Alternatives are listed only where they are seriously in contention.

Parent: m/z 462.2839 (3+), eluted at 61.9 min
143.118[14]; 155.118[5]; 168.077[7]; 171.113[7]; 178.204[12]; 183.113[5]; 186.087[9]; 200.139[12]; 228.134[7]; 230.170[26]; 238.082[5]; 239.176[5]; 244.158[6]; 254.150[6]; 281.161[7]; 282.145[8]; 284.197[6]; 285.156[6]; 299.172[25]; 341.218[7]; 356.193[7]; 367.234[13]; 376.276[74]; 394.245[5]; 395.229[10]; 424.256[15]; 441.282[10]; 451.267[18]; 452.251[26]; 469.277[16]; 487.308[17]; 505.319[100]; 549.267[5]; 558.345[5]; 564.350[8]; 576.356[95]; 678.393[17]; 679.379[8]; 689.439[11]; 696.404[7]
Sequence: QGLLGINIAEK[TMT6plex] (confident)
PTMs: a TMT 6/10/11-plex tag on K11 | Calculated mass: 1383.8289 Da | Error: +0.7 ppm | Intensity explained: 88% | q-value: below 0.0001 | Protein: Long-chain specific acyl-CoA dehydrogenase, mitochondrial (Acadl, P51174) | Protein's organism: Mus musculus | Measured neutral mass: 1383.830 Da | Residues whose order the peaks leave open: Q1-G2, L4-G5, I6-N7
Matched peaks:
143.118[14] (int(GL-CO)); 155.118[5] (?); 168.077[7] (b2-H2O); 171.113[7] (int(GL)); 178.204[12] (?); 183.113[5] (?); 186.087[9] (b2); 200.139[12] (int(IN-CO)); 228.134[7] (int(IN)); 230.170[26] (cleaved tag); 238.082[5] (?); 239.176[5] (?); 244.158[6] (y2-H2O^2+); 254.150[6] (?); 281.161[7] (b3-H2O); 282.145[8] (b3-NH3); 284.197[6] (int(GLL)); 285.156[6] (int(GIN)); 299.172[25] (b3); 341.218[7] (int(INI)); 356.193[7] (?); 367.234[13] (?); 376.276[74] (y1); 394.245[5] (b4-H2O); 395.229[10] (b4-NH3); 424.256[15] (?); 441.282[10] (a5); 451.267[18] (b5-H2O); 452.251[26] (b5-NH3); 469.277[16] (b5); 487.308[17] (y2-H2O); 505.319[100] (y2); 549.267[5] (?); 558.345[5] (y3-H2O); 564.350[8] (b6-H2O); 576.356[95] (y3); 678.393[17] (b7-H2O); 679.379[8] (b7-NH3); 689.439[11] (y4); 696.404[7] (b7)

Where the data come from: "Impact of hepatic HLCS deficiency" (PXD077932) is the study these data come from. The sample comes from Mus musculus. Sample conditions: run type: fraction series; material: liver; genotype: Hlcs floxed; time: 24 h fasted; tmt mix: eGFP-injected control and iCre-injected Hlcs liver knockout; fraction: 3. Protein cleavage by trypsin. How were the spectra acquired? On Orbitrap Fusion Lumos, using HCD.